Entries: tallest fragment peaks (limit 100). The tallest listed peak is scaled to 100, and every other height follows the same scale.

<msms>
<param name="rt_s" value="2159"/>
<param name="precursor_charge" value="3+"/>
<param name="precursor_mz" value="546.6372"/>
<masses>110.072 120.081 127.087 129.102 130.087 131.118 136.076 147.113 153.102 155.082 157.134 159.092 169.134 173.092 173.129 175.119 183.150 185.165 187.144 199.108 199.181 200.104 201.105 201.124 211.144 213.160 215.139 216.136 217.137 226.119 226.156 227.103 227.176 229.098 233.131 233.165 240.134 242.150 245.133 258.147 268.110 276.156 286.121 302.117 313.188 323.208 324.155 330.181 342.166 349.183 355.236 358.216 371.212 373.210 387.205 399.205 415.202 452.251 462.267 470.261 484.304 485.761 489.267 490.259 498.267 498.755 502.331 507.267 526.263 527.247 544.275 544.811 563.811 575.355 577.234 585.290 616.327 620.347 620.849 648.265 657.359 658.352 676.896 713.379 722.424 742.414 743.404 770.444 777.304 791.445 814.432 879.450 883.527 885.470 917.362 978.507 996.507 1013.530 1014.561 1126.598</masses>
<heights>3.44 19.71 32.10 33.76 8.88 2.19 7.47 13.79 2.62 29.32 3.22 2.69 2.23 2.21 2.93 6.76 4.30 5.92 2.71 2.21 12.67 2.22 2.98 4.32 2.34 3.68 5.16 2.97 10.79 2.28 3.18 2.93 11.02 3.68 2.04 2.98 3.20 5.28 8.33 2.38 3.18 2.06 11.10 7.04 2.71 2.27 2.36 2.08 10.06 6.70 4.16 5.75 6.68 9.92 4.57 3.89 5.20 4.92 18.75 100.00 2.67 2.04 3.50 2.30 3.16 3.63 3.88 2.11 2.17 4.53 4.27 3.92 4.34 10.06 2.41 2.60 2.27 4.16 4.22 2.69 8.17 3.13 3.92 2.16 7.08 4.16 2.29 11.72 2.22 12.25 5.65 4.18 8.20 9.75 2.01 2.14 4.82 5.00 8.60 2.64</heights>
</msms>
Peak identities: 127.09 -> a2, 129.10 -> y1-H2O, 130.09 -> y1-NH3, 147.11 -> y1, 155.08 -> b2, 173.09 -> int(AT), 199.11 -> int(PE-CO), 199.18 -> int(IL-CO), 200.10 -> int(QA), 217.14 -> int(MI-CO), 227.10 -> int(PE), 227.18 -> int(IL), 242.15 -> int(LQ), 245.13 -> int(MI), 258.15 -> y2-H2O, 268.11 -> b3-H2O, 276.16 -> y2, 286.12 -> b3, 313.19 -> int(LQA), 324.16 -> int(PPE), 355.24 -> int(LLQ), 358.22 -> int(MIL), 371.21 -> a4, 373.21 -> y3, 399.21 -> b4, 452.25 -> y4-H2O, 470.26 -> y4, 498.27 -> y9-H2O++, 498.76 -> y9-NH3++, 507.27 -> y9++, 563.81 -> y10++, 585.29 -> y5, 620.35 -> y11++, 620.85 -> y11++ iso1, 676.90 -> y12++, 713.38 -> y6, 742.41 -> y13++, 814.43 -> y7, 885.47 -> y8, 996.51 -> y9-NH3, 1013.53 -> y9, 1126.60 -> y10
Putative peptide: GPMILLQATKDPPEK
Confidence in the match: almost certain
Modified residues: none; Formula: C73H124N18O22S; Matched intensity: 59%; Neutral mass: 1636.890 Da

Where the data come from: Sample conditions: run type: standard. The data were collected using HCD fragmentation. Source: synthetic peptides.